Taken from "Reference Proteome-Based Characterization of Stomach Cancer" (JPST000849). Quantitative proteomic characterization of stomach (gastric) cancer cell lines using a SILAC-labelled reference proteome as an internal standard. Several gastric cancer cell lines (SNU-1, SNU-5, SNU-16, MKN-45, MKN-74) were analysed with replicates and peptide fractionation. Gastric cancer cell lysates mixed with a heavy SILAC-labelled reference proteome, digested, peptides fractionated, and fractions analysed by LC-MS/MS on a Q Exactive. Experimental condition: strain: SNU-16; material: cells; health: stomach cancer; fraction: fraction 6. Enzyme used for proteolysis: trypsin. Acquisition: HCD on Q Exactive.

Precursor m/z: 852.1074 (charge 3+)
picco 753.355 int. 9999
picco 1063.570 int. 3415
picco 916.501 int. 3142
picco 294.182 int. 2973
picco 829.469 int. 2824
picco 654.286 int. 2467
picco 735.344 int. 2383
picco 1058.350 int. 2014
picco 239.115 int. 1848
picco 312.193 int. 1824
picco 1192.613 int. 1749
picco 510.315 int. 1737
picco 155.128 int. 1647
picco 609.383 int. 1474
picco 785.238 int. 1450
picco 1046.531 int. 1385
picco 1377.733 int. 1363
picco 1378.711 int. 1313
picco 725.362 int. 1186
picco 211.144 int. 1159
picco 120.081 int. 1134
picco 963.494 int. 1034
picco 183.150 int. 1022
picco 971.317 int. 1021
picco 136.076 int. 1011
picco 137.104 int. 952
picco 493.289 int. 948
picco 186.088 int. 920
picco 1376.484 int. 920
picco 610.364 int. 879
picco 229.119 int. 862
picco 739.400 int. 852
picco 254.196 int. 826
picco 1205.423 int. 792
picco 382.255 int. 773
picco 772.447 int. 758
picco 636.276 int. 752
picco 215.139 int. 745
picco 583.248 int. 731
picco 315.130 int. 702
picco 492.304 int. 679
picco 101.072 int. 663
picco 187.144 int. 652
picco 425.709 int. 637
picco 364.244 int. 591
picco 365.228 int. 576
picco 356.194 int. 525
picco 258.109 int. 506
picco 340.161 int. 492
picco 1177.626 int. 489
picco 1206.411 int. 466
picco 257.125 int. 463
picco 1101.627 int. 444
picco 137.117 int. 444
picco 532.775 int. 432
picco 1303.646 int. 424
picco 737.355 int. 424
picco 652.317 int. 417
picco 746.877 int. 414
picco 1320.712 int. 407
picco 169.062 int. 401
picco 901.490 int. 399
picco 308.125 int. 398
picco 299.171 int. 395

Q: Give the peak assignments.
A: y1 = 155.128 | y2 = 254.196 | y3 = 382.255 | y4 = 510.315 | y5 = 609.383 | y6 = 772.447 | y7 = 829.469 | y8 = 916.501 | y9 = 1063.570 | y10 = 1192.613 | y16^2 = 901.490 | b2 = 239.115 | b3 = 340.161 | b5 = 583.248 | b6 = 654.286 | b7 = 753.355 | b8^2 = 425.709 | b9 = 963.494 | b10^2 = 532.775 | b11 = 1177.626 | y1-H2O = 137.117 | y3-H2O = 364.244 | y3-NH3 = 365.228 | y4-H2O = 492.304 | y4-NH3 = 493.289 | y11-NH3 = 1303.646 | b6-H2O = 636.276 | b7-H2O = 735.344 | b10-H2O = 1046.531 | a7 = 725.362 | PL-CO internal = 183.150 | GQ internal = 186.088 | LT-CO internal = 187.144 | PL internal = 211.144 | LT internal = 215.139 | QQ internal = 257.125 | QE internal = 258.109 | PLT-H2O internal = 294.182 | LGQ internal = 299.171 | SGY internal = 308.125 | PLT internal = 312.193 | QDA internal = 315.130 | VQQ internal = 356.194 | immonium Q = 101.072 | immonium F = 120.081 | immonium Y = 136.076

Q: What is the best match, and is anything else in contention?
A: THTQDAVPLTLGQEFSGYVQQVK[Label:13C(6)15N(2)], near certain, 99%

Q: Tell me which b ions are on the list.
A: b2, b3, b5, b6, b7, b8, b9, b10 and b11.